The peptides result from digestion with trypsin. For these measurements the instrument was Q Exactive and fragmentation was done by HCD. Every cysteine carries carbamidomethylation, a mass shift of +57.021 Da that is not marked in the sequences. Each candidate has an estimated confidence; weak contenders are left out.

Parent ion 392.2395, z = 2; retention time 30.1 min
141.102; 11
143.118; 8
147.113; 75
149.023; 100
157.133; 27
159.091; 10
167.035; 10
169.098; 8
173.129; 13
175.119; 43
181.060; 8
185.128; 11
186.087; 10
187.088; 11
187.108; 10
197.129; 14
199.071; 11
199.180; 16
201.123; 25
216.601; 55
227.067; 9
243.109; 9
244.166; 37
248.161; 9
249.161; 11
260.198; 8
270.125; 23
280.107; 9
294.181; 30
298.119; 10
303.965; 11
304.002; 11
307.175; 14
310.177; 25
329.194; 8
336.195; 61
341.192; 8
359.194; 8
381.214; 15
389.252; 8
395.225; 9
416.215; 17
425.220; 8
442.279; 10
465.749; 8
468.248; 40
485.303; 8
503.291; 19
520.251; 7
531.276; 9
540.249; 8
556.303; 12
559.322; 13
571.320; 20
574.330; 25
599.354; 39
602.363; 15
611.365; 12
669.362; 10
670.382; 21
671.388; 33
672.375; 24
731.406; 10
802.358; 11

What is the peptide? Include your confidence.
LANAGLPK
P(correct): 85%

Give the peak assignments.
y(1) (147.11), a(2) (157.13), b(2) (185.13), y(2) (244.17), y(5) (485.30), y(6) (599.35), y(7) (670.38)

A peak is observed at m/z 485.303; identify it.
The annotation at m/z 485.303 is y(5), which stands for the last 5 residues (AGLPK), charge 1+.

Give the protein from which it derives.
Peroxisome assembly protein 12 (PEX12, A4FUD4), residues 103 to 110.

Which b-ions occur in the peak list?
b2.